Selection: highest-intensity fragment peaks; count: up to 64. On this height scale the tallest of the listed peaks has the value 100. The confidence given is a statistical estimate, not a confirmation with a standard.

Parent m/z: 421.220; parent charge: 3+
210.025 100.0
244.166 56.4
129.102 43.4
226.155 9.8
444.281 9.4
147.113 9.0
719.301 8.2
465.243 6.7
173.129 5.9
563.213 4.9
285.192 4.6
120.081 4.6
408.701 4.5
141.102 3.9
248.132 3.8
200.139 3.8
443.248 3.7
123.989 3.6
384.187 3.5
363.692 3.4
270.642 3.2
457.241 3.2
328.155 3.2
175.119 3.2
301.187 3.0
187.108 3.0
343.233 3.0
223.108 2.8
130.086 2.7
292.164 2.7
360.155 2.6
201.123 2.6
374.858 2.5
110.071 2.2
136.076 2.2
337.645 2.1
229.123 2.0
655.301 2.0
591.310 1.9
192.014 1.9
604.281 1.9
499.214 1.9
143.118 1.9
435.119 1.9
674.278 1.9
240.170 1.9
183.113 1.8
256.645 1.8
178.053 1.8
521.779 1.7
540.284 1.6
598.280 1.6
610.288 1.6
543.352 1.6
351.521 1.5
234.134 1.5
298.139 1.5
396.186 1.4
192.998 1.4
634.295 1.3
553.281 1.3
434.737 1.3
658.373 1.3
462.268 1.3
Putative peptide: (+57.02)-VKGDM(+15.99)DVTVPK 0.80
Precursor neutral mass: 1260.638 Da
Peaks accounted for:
129.102 → a1
130.086 → y1-NH3
147.113 → y1
226.155 → y2-H2O
229.123 → b4++
244.166 → y2
285.192 → b2
343.233 → y3
360.155 → b6++
435.119 → internal-GDM(+15.99)D
444.281 → y4
457.241 → b4
543.352 → y5
553.281 → y10++
604.281 → b5
655.301 → b6-CH4SO
658.373 → y6
719.301 → b6

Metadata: Organism: Mus musculus. The sample: material: keratinocytes; genotype: Cre-inducible TurboID-MAP3K1 transgenic. Peptides were generated by digestion with trypsin. The measurements used Orbitrap Eclipse as the mass spectrometer and HCD for fragmentation.